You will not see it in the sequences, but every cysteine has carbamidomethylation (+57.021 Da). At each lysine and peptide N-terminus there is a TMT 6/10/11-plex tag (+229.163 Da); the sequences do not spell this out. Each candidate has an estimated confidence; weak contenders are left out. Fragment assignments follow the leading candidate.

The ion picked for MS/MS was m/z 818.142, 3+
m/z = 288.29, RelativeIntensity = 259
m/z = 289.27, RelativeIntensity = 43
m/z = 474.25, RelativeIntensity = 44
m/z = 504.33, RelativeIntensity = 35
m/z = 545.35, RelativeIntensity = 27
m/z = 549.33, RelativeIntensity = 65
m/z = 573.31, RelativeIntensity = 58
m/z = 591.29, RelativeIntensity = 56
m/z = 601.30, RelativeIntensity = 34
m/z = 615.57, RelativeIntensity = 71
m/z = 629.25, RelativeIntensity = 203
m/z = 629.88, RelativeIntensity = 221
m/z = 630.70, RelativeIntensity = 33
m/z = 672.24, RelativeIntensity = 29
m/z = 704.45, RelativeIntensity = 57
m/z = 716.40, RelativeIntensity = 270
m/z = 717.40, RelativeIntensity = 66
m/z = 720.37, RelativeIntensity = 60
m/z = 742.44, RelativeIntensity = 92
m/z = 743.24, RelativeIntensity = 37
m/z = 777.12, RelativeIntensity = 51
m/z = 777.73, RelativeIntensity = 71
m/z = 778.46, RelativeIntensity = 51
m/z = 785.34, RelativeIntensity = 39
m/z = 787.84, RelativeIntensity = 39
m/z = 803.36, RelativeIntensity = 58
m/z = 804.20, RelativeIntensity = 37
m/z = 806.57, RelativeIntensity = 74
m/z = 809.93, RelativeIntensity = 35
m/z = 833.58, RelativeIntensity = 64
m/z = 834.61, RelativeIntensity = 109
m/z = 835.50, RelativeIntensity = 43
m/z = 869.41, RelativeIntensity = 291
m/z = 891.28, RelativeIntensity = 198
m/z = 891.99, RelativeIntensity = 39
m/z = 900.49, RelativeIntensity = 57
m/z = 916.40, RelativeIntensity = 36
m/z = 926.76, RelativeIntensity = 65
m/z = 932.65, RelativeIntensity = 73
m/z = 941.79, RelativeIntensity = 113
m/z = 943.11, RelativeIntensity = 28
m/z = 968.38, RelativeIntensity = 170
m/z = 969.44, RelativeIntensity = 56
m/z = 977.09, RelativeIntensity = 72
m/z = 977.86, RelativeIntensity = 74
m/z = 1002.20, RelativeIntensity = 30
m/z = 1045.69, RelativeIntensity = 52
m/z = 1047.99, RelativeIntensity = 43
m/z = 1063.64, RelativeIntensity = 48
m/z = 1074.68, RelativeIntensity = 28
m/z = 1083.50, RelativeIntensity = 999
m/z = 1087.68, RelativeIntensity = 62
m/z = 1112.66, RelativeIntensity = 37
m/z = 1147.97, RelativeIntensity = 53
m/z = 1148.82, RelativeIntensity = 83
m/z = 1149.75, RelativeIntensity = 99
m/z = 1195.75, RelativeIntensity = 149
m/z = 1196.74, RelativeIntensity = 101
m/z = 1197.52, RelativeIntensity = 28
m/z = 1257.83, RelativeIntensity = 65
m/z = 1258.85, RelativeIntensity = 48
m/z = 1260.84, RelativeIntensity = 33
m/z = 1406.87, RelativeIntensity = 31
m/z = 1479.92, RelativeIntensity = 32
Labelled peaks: y2 (288.29), y11 (1195.75), y12²⁺ (777.12), y13²⁺ (833.58), y14²⁺ (869.41), y15²⁺ (926.76), b3 (601.30), b4 (716.40), b6 (900.49), b7 (1257.83), b7²⁺ (629.25), b9²⁺ (742.44), b11²⁺ (834.61), b12²⁺ (891.28), b13²⁺ (941.79), b14²⁺ (977.09), b16²⁺ (1083.50), b14-H2O²⁺ (968.38), a3 (573.31), b4 isotope (717.40), y11 isotope (1196.74), b7 isotope (1258.85)
Top candidate: ELEDALKPEALITAPDLR, probability 0.99
Modified residues: only the fixed ones | Chemical formula: C104[13C]8H188N24[15N]2O34 | Theoretical neutral mass: 2451.3990 Da | Cleavages seen: 11 of 17 | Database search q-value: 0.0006 | Neutral mass: 2451.404 Da | Residues whose order the peaks leave open: E1-E3, P8-E9, A10-L11, P15-D16, L17-R18

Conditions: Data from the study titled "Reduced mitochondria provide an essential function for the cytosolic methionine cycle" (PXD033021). The specimen is from Paratrimastix pyriformis. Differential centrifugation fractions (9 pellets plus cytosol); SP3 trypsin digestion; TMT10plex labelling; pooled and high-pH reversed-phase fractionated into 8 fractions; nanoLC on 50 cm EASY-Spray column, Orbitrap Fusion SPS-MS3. Sample conditions: material: cells; tmt channels: differential centrifugation subcellular fractions (LOPIT). Digestion of the proteins employed trypsin. MS/MS on Orbitrap Fusion, fragmentation by CID. Expect fragment mass errors of up to 0.5 m/z.